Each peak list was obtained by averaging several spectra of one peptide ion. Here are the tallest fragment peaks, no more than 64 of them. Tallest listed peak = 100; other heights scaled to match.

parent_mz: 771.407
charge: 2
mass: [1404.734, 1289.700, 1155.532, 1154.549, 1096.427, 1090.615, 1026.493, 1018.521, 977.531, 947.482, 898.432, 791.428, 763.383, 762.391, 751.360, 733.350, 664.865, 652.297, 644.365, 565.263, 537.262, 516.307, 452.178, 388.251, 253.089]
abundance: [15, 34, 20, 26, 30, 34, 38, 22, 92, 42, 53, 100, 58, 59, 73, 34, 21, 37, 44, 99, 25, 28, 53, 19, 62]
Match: HDAQISVFGAQLQK - 99%
PTMs: none
Molecular formula: C68H108N20O21
Calculated mass: 1540.7998 Da
Share of listed intensity explained: 80%
Order not shown by the fragments: A3-Q4, G9-A10, L12-K14
Matched peaks: b2+ (253.089); y3+ (388.251); b4+ (452.178); y4+ (516.307); b5+ (565.263); y6+ (644.365); b6+ (652.297); b7-H2O+ (733.350); b7+ (751.360); prec-H2O++ (762.391); y7+ (791.428); b8+ (898.432); y9+ (977.531); b10+ (1026.493); y10+ (1090.615); b11+ (1154.549); y12+ (1289.700); y13+ (1404.734)

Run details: The sample is from Zea mays. Fragmentation: CID.